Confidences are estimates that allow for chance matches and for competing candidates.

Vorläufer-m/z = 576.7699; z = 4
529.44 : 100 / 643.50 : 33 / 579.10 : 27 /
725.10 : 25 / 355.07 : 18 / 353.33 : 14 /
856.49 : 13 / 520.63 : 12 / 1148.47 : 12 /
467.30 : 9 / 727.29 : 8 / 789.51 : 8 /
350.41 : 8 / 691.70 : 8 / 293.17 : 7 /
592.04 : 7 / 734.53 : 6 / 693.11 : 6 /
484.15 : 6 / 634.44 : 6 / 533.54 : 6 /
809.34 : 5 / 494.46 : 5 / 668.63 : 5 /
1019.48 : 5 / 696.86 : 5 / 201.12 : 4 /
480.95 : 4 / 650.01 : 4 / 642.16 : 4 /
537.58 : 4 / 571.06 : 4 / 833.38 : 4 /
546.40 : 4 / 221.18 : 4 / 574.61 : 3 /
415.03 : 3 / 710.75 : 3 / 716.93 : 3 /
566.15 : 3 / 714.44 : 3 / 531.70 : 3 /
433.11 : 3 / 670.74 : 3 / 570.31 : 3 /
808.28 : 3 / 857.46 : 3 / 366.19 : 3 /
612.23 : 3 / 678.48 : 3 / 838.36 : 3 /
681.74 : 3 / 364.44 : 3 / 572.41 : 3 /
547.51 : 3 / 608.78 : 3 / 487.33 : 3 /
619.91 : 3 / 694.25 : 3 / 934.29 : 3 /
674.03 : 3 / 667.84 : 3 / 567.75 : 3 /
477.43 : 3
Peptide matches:
- DIHTPYEYEVPSTYDRYR	near certain, 99%
Modified residues: none
Formula: C104H146N26O34
Calculated mass: 2303.0495 Da
Precursor mass error: +0.4 ppm
Bond coverage: 8 of 17
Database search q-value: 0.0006
Observed mass: 2303.050 Da
Residues whose order the peaks leave open: D1-H3, P5-Y6, P11-D15, R16-R18
Ion assignments:
529.44 : 100 y8++ / 643.50 : 33 y10++ / 579.10 : 27 y9++ /
725.10 : 25 y11++ / 355.07 : 18 none / 353.33 : 14 none /
856.49 : 13 b7+ or y6-NH3+ / 520.63 : 12 y12-H2O+++ or y8-H2O++ / 1148.47 : 12 b9+ /
467.30 : 9 b4+ / 727.29 : 8 b6+ / 789.51 : 8 y12++ /
350.41 : 8 none / 691.70 : 8 none / 293.17 : 7 none /
592.04 : 7 none / 734.53 : 6 none / 693.11 : 6 none /
484.15 : 6 none / 634.44 : 6 none / 533.54 : 6 none /
809.34 : 5 none / 494.46 : 5 y3+ / 668.63 : 5 none /
1019.48 : 5 b8+ / 696.86 : 5 none / 201.12 : 4 a2+ /
480.95 : 4 none / 650.01 : 4 none / 642.16 : 4 none /
537.58 : 4 none / 571.06 : 4 none / 833.38 : 4 none /
546.40 : 4 b5-H2O+ / 221.18 : 4 none / 574.61 : 3 none /
415.03 : 3 none / 710.75 : 3 none / 716.93 : 3 none /
566.15 : 3 none / 714.44 : 3 none / 531.70 : 3 none /
433.11 : 3 none / 670.74 : 3 none / 570.31 : 3 none /
808.28 : 3 none / 857.46 : 3 none / 366.19 : 3 b3+ /
612.23 : 3 none / 678.48 : 3 none / 838.36 : 3 none /
681.74 : 3 none / 364.44 : 3 none / 572.41 : 3 none /
547.51 : 3 none / 608.78 : 3 none / 487.33 : 3 none /
619.91 : 3 none / 694.25 : 3 none / 934.29 : 3 none /
674.03 : 3 none / 667.84 : 3 none / 567.75 : 3 none /
477.43 : 3 none

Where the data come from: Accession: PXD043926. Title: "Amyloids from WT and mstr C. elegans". Sampled organism(s): Caenorhabditis elegans. Sample conditions: strain: N2; genotype: wild type; material: whole worms; time: young adult; extract: amyloid enrichment (water-recovered, NaCl-precipitated insoluble fraction). Digestion was done with trypsin. Spectra were recorded on Orbitrap Fusion Lumos using HCD fragmentation. Fragment masses are of low resolution, good to about 0.5 m/z.